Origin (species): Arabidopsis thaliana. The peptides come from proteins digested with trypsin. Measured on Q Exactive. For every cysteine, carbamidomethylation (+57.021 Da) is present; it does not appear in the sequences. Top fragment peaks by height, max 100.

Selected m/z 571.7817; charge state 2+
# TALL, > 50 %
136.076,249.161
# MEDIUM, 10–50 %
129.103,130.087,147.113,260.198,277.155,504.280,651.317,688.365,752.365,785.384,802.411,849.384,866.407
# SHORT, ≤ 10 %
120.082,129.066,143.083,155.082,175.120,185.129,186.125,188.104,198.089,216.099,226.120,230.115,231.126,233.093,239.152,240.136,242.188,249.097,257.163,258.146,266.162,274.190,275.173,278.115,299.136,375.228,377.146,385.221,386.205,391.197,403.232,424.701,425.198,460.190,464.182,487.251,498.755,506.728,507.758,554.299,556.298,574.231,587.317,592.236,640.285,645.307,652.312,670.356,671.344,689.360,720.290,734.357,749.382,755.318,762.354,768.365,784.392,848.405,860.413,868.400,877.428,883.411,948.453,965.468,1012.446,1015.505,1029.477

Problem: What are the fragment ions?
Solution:
y1 +K 147.113
y2 +Q 275.173
y3 +Q 403.232
y4 +T 504.280
y5 +M(ox) 651.317
y6 +T 752.365
y7 +N 866.407
y8 +Y 1029.477
b2 +LY 277.155
b3 +N 391.197
y1-H2O 129.103
y1-NH3 130.087
y2-H2O 257.163
y2-NH3 258.146
y3-H2O 385.221
y3-NH3 386.205
y4-NH3 487.251
y5-CH4SO 587.317
y6-CH4SO 688.365
y6-H2O 734.357
y7-CH4SO 802.411
y7-H2O 848.405
y7-NH3 849.384
y7-H2O 2+ 424.701
y7-NH3 2+ 425.198
y8-CH4SO 965.468
y8-NH3 1012.446
y8-NH3 2+ 506.728
a2 249.161
internal NT-CO 188.104
internal NT-H2O 198.089
internal NT 216.099
internal TQ 230.115
internal YN 278.115
internal NTM(ox)T 464.182
imm(Y) 136.076

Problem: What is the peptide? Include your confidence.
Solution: LYNTM(ox)TQQK - high, 99%

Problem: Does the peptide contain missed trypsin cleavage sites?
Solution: No site was missed.

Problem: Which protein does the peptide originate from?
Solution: Cysteine--tRNA ligase 2, cytoplasmic (At5g38830, B3LFA4), residues 10 to 18; it is shared, with other genes numbering 1.